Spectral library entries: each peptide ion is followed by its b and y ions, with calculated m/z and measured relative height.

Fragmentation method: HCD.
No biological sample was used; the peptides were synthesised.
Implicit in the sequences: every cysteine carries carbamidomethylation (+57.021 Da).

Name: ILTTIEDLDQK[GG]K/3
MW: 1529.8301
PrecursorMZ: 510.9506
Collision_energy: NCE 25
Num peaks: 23
147.1128 40 y1
227.1754 360 b2
316.6718 40 y4++
328.2231 40 b3
373.2138 70 y5++
389.2507 60 y2
429.2708 50 b4
430.7272 20 y6++
495.2485 50 y7++
517.3093 120 y3
542.3548 30 b5
551.7906 210 y8++
602.3144 190 y9++
632.3362 340 y4
652.8383 999 y10++
671.3974 20 b6
709.3803 340 y11++
745.4203 100 y5
786.4244 100 b7
860.4472 220 y6
989.4898 310 y7
1102.5739 140 y8
1203.6216 20 y9

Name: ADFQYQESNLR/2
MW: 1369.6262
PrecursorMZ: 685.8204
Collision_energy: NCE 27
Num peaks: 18
175.1190 70 y1
187.0713 60 b2
288.2030 50 y2
334.1397 130 b3
402.2459 70 y3
455.2249 20 y7++
462.1983 140 b4
489.2780 250 y4
519.2542 40 y8++
592.7884 130 y9++
618.3206 350 y5
625.2617 110 b5
746.3792 619 y6
753.3203 30 b6
882.3629 20 b7
909.4424 999 y7
1037.5011 190 y8
1184.5695 40 y9

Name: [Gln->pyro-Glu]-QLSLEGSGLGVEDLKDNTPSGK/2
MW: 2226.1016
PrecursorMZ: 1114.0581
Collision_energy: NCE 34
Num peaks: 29
147.1128 200 y1
204.1343 150 y2
225.1234 40 b2
291.1663 150 y3
312.1554 250 b3
388.2191 999 y4
425.2395 400 b4
489.2667 170 y5
554.2820 330 b5
603.3097 230 y6
611.3035 210 b6
680.3412 140 y13++
698.3356 60 b7
718.3366 310 y7
736.8832 40 y14++
755.3570 40 b8
765.3939 120 y15++
837.4207 110 y17++
846.4316 240 y8
868.4411 70 b9
959.5156 240 y9
1074.5426 140 y10
1203.5852 270 y11
1302.6536 130 y12
1359.6750 360 y13
1472.7592 80 y14
1529.7805 100 y15
1616.8126 50 y16
1673.8341 130 y17